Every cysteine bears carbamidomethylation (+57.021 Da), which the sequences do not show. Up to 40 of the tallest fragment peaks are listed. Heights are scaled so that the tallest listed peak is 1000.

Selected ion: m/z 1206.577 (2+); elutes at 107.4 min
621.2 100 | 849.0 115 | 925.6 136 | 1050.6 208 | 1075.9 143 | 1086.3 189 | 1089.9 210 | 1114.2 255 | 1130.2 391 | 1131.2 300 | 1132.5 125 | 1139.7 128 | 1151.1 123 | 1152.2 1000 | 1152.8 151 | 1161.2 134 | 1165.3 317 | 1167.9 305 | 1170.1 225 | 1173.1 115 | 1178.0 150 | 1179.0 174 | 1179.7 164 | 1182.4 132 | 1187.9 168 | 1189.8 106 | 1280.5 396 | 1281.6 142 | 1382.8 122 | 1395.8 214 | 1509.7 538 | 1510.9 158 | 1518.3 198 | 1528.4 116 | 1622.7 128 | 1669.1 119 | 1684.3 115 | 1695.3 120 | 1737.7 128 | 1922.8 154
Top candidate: NALDFNDLGATVMDNVTEFLGR
ID confidence: 90%
Elemental formula: C104H162N28O36S; Backbone bonds with an ion: 7 of 21; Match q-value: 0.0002; Precursor neutral mass: 2411.139 Da; Order taken from the database: N1-A2, L3-N6, G9-T11, V12-M13, D14-T17, E18-R22
Peaks accounted for: y5 (621.2), y9 (1050.6), y11 (1280.5), y14 (1509.7), y15 (1622.7), y16 (1737.7), y20++ (1114.2), b11 (1132.5), y11 isotope (1281.6), y14 isotope (1510.9)

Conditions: For digestion, trypsin was used. How were the ions fragmented? By CID. The fragment scans are low resolution (about ±0.5 m/z).